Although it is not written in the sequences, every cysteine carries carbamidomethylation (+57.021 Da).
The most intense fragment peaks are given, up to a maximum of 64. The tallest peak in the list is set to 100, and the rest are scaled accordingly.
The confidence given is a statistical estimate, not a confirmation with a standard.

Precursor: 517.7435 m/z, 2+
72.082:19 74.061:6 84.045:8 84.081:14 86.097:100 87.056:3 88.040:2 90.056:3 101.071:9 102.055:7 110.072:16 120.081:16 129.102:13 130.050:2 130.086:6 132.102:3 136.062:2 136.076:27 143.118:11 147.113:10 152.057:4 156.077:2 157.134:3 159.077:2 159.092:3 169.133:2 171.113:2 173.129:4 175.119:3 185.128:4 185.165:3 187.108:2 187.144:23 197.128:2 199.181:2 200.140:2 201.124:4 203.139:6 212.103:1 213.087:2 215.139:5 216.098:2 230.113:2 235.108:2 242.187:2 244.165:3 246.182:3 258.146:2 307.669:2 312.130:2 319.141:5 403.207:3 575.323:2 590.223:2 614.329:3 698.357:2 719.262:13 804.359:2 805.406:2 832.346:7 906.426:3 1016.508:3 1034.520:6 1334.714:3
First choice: SSHYDELLA (confidence 0.70)
Precursor neutral mass: 1033.472 Da
Interpreted peaks: 84.05 -> Imm-E-H2O | 86.10 -> Imm-L/I | 88.04 -> Imm-D | 90.06 -> y1 | 102.06 -> Imm-E | 110.07 -> Imm-H | 136.08 -> Imm-Y | 185.13 -> y2-H2O | 203.14 -> y2 | 312.13 -> b3 | 590.22 -> b5 | 719.26 -> b6 | 832.35 -> b7

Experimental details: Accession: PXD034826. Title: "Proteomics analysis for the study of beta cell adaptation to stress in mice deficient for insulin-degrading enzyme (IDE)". The analysed material came from Mus musculus. Conditions of this sample: strain: NOD; material: pancreatic islets. Proteolytic enzyme: trypsin. Instrument | timsTOF. Note that fragments of known charge are reported as if singly charged.